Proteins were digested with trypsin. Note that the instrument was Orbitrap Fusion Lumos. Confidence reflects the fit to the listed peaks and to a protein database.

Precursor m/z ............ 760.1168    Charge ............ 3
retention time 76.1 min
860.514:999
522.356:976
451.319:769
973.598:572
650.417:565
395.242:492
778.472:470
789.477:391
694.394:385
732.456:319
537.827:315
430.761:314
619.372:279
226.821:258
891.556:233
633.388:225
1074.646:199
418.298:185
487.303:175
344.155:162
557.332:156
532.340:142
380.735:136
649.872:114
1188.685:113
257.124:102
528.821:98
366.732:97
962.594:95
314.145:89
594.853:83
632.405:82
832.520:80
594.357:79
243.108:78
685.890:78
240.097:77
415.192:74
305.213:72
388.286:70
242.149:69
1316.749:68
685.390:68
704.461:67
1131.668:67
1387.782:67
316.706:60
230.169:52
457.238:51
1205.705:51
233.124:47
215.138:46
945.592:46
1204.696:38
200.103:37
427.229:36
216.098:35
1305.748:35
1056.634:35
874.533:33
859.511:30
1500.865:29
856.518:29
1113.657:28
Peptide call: (+304.21)-INSLGALTGGQALQQAK(+304.21)
P(correct): 99%
Mods: a TMTpro tag on the N-terminus and a TMTpro tag on K17
Elemental formula: C87[13C]14H174N24[15N]4O30
Precursor error: -0.7 ppm
Cleavages seen: 16 of 16
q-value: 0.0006
Measured neutral mass: 2277.329 Da
Peak labels:
m/z 860.514: b6
m/z 522.356: y2
m/z 451.319: y1
m/z 973.598: b7
m/z 650.417: y3
m/z 778.472: y4
m/z 789.477: b5
m/z 732.456: b4
m/z 619.372: b3
m/z 891.556: y5
m/z 633.388: y3-17
m/z 1074.646: b8
m/z 418.298: b1
m/z 344.155: internal TGGQ
m/z 532.340: b2
m/z 1188.685: b10
m/z 257.124: internal QQ
m/z 962.594: y6
m/z 314.145: internal GGQA
m/z 632.405: y3-18
m/z 832.520: a6
m/z 243.108: internal GGQ
m/z 305.213: intact tag
m/z 242.149: internal LQ
m/z 1316.749: b11
m/z 704.461: a4
m/z 1131.668: b9
m/z 1387.782: b12
m/z 1205.705: y9 13C
m/z 215.138: internal LT
m/z 1204.696: y9
m/z 200.103: internal QA
m/z 216.098: internal TGG
m/z 1305.748: y10
m/z 1056.634: b8-18
m/z 874.533: y5-17
m/z 1500.865: b13
m/z 1113.657: b9-18